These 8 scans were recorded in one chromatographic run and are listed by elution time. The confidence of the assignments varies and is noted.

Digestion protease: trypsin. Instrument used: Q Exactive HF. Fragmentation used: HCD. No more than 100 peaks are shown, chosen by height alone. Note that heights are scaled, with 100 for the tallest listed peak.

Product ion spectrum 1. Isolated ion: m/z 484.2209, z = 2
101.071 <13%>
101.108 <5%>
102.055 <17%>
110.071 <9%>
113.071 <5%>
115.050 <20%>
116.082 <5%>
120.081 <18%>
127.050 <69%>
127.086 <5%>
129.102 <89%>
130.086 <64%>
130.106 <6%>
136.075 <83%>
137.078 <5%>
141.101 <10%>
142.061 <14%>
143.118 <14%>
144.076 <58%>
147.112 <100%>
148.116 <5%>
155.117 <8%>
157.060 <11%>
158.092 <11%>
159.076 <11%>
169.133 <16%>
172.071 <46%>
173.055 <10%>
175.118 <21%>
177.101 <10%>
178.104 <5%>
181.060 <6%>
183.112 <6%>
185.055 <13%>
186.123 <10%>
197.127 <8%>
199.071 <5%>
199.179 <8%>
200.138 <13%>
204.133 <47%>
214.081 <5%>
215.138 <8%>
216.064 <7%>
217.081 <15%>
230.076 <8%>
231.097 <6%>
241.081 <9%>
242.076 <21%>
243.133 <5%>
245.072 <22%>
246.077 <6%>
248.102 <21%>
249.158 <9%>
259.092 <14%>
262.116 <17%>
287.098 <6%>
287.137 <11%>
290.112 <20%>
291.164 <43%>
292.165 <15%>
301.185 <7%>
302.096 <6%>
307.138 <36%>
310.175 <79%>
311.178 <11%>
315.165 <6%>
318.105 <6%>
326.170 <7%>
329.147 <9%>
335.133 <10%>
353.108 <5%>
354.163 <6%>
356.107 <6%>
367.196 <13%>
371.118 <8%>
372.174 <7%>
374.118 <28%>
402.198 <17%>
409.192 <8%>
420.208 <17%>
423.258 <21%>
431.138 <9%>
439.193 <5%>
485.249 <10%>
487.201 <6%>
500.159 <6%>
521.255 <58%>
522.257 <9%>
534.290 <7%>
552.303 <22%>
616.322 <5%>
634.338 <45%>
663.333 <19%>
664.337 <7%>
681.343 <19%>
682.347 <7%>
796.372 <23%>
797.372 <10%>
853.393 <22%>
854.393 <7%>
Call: (cam)-GGDEELYK, strong
PTMs: carbamidomethylation on the N-terminus
Mass error: -2.3 ppm
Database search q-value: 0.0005
Assigned peaks:
mz,ion
101.11,Imm-K
102.06,Imm-E
115.05,b1
129.10,y1-H2O
130.09,y1-NH3
130.11,y1-H2O isotope
136.08,Imm-Y
137.08,Imm-Y isotope
144.08,a2
147.11,y1
148.12,y1 isotope
172.07,b2
287.10,b3
292.17,y2-H2O
302.10,int(GDE)
310.18,y2
311.18,y2 isotope
354.16,int(EEL-H2O)
356.11,int(DEE-H2O)
372.17,int(EEL)
374.12,int(DEE)
423.26,y3
431.14,int(GDEE)
487.20,int(DEEL)
534.29,y4-H2O
552.30,y4
663.33,y5-H2O
664.34,y5-H2O isotope
681.34,y5
682.35,y5 isotope
796.37,y6
797.37,y6 isotope
853.39,y7
854.39,y7 isotope

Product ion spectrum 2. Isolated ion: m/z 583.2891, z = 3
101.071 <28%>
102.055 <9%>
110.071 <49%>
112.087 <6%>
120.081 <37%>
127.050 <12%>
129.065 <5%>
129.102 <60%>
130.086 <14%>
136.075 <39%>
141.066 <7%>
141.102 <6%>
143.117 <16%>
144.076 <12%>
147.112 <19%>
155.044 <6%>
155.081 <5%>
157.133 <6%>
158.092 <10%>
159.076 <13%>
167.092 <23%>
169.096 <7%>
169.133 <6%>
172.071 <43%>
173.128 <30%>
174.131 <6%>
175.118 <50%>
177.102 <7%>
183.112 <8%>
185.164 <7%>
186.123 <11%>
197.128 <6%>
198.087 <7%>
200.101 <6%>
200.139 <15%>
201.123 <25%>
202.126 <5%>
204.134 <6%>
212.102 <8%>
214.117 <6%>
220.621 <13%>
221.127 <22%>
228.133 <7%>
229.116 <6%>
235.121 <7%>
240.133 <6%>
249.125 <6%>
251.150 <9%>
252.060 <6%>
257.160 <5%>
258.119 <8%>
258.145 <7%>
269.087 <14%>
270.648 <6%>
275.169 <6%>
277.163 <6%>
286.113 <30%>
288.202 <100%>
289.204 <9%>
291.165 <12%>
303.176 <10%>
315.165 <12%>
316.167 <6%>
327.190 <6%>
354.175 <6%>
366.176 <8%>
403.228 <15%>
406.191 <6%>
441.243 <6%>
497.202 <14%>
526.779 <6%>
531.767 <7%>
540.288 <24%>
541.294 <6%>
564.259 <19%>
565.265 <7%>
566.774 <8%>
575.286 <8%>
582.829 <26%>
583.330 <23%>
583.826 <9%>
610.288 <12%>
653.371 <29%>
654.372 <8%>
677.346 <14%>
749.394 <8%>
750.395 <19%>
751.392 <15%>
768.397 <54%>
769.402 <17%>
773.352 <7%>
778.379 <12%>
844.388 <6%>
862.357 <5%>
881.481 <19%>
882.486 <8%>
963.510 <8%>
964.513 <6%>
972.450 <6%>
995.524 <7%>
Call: (cam)-SSQHIYAQVISADGSK, weak; or SSQH(cam)IYAQVISADGSK, very weak
Assigned peaks for the leading candidate:
mz,ion
101.07,Imm-Q
110.07,Imm-H
129.10,y1-H2O
130.09,y1-NH3
136.08,Imm-Y
147.11,y1
291.17,y3
406.19,y4
497.20,b4
564.26,y6
565.27,y6 isotope
610.29,b5
677.35,y7
773.35,b6
844.39,b7
972.45,b8

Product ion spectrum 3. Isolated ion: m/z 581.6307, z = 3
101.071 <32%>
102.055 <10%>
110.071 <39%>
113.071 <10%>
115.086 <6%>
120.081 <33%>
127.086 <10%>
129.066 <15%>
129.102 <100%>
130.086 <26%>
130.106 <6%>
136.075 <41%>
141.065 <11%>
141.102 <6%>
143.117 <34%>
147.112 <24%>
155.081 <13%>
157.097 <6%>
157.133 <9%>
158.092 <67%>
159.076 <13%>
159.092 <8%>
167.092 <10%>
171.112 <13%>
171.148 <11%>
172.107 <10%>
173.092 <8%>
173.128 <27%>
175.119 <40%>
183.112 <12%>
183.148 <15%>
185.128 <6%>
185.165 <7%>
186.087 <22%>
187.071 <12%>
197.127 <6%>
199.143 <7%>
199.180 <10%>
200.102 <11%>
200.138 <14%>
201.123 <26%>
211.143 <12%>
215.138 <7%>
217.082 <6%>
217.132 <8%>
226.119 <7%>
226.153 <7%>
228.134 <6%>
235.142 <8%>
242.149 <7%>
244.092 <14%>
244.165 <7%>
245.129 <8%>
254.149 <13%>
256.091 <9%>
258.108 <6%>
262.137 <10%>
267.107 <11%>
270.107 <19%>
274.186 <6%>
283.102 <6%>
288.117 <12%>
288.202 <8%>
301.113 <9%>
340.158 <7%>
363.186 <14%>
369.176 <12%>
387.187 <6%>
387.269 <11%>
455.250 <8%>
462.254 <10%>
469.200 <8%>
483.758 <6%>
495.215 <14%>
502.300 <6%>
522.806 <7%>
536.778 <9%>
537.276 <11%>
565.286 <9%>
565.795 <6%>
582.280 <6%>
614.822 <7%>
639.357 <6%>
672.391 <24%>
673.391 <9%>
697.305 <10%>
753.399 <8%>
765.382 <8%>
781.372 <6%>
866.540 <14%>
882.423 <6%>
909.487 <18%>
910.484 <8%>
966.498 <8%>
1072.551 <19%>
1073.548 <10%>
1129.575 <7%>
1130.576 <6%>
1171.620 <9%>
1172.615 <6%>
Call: (cam)-GADATVVYGVNHDVLR, moderate
Assigned peaks:
mz,ion
110.07,Imm-H
136.08,Imm-Y
158.09,a2
175.12,y1
186.09,b2
258.11,int(ADA)
270.11,int(DAT-H2O)
283.10,b3-H2O
288.12,int(DAT)
288.20,y2
301.11,b3
387.19,int(DATV)
387.27,y3
455.25,y8 2+
502.30,y4
536.78,y9 2+
537.28,y9 2+ isotope
639.36,y5
753.40,y6
909.49,y8
910.48,y8 isotope
1072.55,y9
1073.55,y9 isotope
1171.62,y10
1172.62,y10 isotope

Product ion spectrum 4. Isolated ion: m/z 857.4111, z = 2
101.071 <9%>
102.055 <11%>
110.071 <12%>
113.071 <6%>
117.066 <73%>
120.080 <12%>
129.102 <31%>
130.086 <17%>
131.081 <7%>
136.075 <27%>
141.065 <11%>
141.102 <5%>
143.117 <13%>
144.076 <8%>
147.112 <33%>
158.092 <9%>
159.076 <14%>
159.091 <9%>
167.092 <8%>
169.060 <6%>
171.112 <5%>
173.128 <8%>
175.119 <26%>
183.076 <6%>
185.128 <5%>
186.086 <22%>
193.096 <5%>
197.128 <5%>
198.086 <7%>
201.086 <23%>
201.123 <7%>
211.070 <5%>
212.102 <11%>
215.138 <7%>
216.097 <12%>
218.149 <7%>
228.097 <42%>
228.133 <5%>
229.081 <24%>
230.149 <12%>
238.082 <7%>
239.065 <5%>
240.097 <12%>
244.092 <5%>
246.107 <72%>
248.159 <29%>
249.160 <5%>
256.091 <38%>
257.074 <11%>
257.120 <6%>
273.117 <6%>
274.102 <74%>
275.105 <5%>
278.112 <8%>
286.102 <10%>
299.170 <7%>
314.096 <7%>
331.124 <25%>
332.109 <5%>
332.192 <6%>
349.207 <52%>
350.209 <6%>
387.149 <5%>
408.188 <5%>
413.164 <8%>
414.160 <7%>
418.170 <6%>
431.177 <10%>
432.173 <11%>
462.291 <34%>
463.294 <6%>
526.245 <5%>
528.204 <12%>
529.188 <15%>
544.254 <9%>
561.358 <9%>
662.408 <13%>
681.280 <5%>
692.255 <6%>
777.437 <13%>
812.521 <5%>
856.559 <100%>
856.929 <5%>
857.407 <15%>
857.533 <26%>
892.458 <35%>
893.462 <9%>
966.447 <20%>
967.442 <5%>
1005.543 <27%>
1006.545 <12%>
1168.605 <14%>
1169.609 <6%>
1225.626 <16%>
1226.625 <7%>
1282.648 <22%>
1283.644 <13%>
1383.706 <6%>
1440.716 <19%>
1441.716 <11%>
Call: SE(cam)GTGGYIDDTVITTK, weak; or (cam)-SEGTGGYIDDTVITTK, very weak
Assigned peaks for the leading candidate:
mz,ion
129.10,y1-H2O
130.09,y1-NH3
131.08,int(GT-CO)
136.08,Imm-Y
141.07,int(GT-H2O)
147.11,y1
159.08,int(GT)
173.13,int(TV-CO)
197.13,int(IT-H2O)
198.09,int(GTG-H2O)
201.12,int(TV)
215.14,int(IT)
216.10,int(GTG)
230.15,y2-H2O
244.09,int(E(cam)G)
246.11,a2
248.16,y2
256.09,b2-H2O
273.12,int(GTGG)
274.10,b2
275.11,b2 isotope
278.11,int(GGY)
314.10,int(DDT-H2O)
331.12,b3
332.11,int(DDT)
349.21,y3
350.21,y3 isotope
414.16,b4-H2O
431.18,int(DDTV)
432.17,b4
462.29,y4
463.29,y4 isotope
528.20,b6-H2O
561.36,y5
662.41,y6
777.44,y7
857.41,p 2+
892.46,y8
893.46,y8 isotope
1005.54,y9
1006.55,y9 isotope
1168.61,y10
1169.61,y10 isotope
1225.63,y11
1226.63,y11 isotope
1282.65,y12
1283.64,y12 isotope
1383.71,y13
1440.72,y14
1441.72,y14 isotope

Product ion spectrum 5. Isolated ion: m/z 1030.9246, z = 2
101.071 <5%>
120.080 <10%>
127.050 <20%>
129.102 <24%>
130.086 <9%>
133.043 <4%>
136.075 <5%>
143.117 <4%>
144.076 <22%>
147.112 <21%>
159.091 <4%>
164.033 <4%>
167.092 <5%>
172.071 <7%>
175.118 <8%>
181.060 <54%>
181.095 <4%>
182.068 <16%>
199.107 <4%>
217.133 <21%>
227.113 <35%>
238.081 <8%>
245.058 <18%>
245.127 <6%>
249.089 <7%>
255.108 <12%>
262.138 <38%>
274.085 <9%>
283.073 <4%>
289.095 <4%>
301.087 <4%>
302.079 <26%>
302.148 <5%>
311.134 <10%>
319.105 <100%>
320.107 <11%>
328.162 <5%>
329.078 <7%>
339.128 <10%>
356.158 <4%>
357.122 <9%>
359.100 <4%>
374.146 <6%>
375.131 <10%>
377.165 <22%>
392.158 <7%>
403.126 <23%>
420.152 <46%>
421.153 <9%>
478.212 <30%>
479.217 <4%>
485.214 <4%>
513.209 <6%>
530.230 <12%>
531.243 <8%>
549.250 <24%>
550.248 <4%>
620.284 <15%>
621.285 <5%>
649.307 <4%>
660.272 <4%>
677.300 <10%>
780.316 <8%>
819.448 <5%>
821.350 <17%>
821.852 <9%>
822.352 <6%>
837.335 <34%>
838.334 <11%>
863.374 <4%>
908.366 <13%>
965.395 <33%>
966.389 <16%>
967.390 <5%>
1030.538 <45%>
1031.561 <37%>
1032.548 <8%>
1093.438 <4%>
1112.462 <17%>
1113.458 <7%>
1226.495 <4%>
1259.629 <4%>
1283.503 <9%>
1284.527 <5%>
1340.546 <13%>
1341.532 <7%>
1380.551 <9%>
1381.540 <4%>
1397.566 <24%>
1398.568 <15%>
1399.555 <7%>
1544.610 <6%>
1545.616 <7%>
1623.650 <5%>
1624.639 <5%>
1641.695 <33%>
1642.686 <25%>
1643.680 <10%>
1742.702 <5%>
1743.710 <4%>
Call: (cam)-NM(ox)TPFGGGNFGAGC(cam)AATDDK, strong
PTMs: carbamidomethylation on the N-terminus, oxidation on M2 and carbamidomethylation on C14
Mass error: -0.8 ppm
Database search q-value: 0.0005
Assigned peaks:
mz,ion
120.08,Imm-F
129.10,y1-H2O
130.09,y1-NH3
133.04,Imm-C(cam)
144.08,a1
147.11,y1
172.07,b1
181.10,int(TP-H2O)
199.11,int(TP)
217.13,int(PF-CO)
245.13,int(PF)
249.09,int(M(ox)T)
255.11,b2-CH4SO
262.14,y2
289.10,int(AGC(cam))
302.08,b2-NH3
302.15,int(PFG)
319.11,b2
320.11,b2 isotope
356.16,b3-CH4SO
377.17,y3
392.16,a3
403.13,b3-NH3
420.15,b3
421.15,b3 isotope
478.21,y4
479.22,y4 isotope
530.23,int(PFGGGN)
531.24,y5-H2O
549.25,y5
620.28,y6
621.29,y6 isotope
780.32,y7
821.35,y17 2+
821.85,y17 2+ isotope
822.35,y17 2+ 2nd isotope
837.34,y8
838.33,y8 isotope
908.37,y9
965.40,y10
1112.46,y11
1113.46,y11 isotope
1226.50,y12
1340.55,y14
1380.55,y15-NH3
1397.57,y15
1398.57,y15 isotope
1641.70,y17
1642.69,y17 isotope
1643.68,y17 2nd isotope

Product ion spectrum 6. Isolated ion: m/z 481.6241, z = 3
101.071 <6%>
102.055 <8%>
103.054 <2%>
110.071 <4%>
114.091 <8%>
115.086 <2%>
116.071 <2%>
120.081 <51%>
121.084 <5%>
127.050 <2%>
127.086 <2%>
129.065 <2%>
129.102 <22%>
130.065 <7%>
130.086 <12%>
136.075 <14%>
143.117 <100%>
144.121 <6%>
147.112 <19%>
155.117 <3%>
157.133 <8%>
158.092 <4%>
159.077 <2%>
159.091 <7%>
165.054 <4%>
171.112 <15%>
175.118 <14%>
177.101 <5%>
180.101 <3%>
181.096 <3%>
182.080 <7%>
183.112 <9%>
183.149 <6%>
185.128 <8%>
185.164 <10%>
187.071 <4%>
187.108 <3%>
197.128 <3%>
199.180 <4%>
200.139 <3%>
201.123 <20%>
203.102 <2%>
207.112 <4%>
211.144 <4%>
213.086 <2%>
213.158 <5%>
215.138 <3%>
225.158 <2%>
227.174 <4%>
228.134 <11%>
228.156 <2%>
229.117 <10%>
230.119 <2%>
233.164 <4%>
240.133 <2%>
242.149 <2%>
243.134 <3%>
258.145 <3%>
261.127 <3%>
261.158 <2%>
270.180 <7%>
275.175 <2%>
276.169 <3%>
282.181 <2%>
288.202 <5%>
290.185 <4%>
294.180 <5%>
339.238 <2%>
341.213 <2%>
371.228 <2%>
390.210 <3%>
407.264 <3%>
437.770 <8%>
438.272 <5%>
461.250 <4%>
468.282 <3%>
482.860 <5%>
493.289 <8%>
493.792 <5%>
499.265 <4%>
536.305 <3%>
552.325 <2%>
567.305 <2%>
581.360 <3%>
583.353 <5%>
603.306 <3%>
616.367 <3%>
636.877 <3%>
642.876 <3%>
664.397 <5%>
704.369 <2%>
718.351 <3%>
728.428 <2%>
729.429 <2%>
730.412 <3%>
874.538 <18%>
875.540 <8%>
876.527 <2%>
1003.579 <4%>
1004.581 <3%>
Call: (cam)-LGLVEPLKELFK, strong
PTMs: carbamidomethylation on the N-terminus
Mass error: -2.8 ppm
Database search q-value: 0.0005
Assigned peaks:
mz,ion
102.06,Imm-E
120.08,Imm-F
121.08,Imm-F isotope
129.10,y1-H2O
130.09,y1-NH3
143.12,a1
144.12,a1 isotope
147.11,y1
171.11,b1
183.15,int(PL-CO)
185.16,int(LV-CO)
200.14,a2
201.12,int(VE-CO)
211.14,int(PL)
213.16,int(LV)
215.14,int(EL-CO)
228.13,b2
229.12,int(VE)
230.12,int(VE) isotope
233.16,int(LF-CO)
240.13,int(KE-H2O)
243.13,int(EL)
258.15,int(KE)
261.16,int(LF)
270.18,int(GLV)
276.17,y2-H2O
294.18,y2
339.24,int(PLK)
341.21,b3
371.23,int(LKE)
407.26,y3
437.77,y7 2+
438.27,y7 2+ isotope
468.28,int(EPLK)
493.29,y8-H2O 2+
493.79,y8-H2O 2+ isotope
536.31,y4
581.36,int(PLKEL)
636.88,y11 2+
664.40,y5
728.43,int(PLKELF)
874.54,y7
875.54,y7 isotope
1003.58,y8
1004.58,y8 isotope

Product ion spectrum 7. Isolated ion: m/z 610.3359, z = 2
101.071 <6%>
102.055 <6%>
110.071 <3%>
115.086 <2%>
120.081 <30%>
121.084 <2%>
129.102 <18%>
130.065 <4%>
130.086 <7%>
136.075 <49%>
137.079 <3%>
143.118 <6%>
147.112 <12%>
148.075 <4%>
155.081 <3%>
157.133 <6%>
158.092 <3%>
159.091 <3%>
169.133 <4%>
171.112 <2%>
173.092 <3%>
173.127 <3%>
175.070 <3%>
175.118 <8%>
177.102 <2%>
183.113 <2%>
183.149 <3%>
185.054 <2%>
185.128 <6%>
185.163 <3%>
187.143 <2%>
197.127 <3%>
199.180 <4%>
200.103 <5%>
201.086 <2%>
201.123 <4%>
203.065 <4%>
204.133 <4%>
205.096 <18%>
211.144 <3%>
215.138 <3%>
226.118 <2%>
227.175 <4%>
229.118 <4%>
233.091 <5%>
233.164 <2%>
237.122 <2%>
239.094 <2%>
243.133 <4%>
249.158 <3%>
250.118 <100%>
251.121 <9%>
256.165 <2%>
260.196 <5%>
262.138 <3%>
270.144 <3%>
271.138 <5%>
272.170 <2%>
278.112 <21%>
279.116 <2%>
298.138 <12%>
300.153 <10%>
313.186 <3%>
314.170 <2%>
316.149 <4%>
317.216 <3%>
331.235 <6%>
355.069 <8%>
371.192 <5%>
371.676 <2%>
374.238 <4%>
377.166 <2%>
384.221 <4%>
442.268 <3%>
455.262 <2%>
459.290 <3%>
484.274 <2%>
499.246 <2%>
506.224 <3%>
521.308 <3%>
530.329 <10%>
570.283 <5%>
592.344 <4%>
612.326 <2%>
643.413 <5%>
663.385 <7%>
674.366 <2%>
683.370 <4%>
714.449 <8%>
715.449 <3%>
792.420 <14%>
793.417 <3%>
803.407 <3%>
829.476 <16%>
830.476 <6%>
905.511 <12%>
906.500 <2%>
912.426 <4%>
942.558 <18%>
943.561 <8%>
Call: (cam)-GYLDALAQALK, moderate
Assigned peaks:
mz,ion
101.07,Imm-Q
129.10,y1-H2O
130.09,y1-NH3
136.08,Imm-Y
137.08,Imm-Y isotope
147.11,y1
157.13,int(AL-CO)
185.13,int(AL)
200.10,int(AQ)
201.12,int(LD-CO)
229.12,int(LD)
250.12,a2
251.12,a2 isotope
256.17,int(ALA)
260.20,y2
271.14,int(AQA)
278.11,b2
279.12,b2 isotope
300.15,int(LDA)
313.19,int(LAQ)
331.24,y3
371.19,int(DALA)
384.22,int(ALAQ)
442.27,y4-NH3
459.29,y4
506.22,b4
530.33,y5
643.41,y6
714.45,y7
715.45,y7 isotope
829.48,y8
830.48,y8 isotope
942.56,y9
943.56,y9 isotope

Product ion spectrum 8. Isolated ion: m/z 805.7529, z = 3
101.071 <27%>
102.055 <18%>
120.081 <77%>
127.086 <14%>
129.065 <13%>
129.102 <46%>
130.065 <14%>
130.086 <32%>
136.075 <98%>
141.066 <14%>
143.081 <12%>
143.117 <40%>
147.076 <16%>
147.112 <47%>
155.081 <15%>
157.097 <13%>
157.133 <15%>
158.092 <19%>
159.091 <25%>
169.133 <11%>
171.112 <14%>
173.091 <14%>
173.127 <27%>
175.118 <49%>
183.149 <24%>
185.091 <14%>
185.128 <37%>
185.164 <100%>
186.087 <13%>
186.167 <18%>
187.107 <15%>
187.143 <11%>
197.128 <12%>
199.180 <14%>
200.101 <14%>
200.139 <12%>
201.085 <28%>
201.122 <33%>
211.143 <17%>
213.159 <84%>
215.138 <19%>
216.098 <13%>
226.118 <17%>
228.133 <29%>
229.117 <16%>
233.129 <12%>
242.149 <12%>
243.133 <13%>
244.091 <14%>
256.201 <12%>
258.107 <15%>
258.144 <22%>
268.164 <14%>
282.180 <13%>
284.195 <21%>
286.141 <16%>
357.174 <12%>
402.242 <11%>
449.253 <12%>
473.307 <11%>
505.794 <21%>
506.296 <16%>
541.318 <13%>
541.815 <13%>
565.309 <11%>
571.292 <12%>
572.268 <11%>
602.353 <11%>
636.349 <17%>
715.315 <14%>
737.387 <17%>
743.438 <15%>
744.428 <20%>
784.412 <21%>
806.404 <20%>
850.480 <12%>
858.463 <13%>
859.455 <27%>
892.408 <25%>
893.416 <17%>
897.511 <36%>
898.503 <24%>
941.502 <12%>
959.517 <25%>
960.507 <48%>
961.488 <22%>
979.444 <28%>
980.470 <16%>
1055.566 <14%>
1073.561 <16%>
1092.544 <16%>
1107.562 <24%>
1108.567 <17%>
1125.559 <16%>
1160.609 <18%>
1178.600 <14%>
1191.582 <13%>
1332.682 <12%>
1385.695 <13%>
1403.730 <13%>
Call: M(ox)LNTLIVGASGYAGAELTAYLNR isolated at M+1, strong
PTMs: oxidation on M1
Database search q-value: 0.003
Assigned peaks:
mz,ion
102.06,Imm-E
136.08,Imm-Y
158.09,y1-NH3
175.12,y1
197.13,b2-CH4SO
233.13,a2
402.24,y3
565.31,y4
571.29,b5-H2O
572.27,b5-NH3
636.35,y5
737.39,y6
784.41,b7-NH3
850.48,y7
858.46,b8
961.49,y19-NH3 2+
1055.57,b11-H2O
1073.56,b11
1107.56,y10
1108.57,y10 isotope
1160.61,y11-H2O
1178.60,y11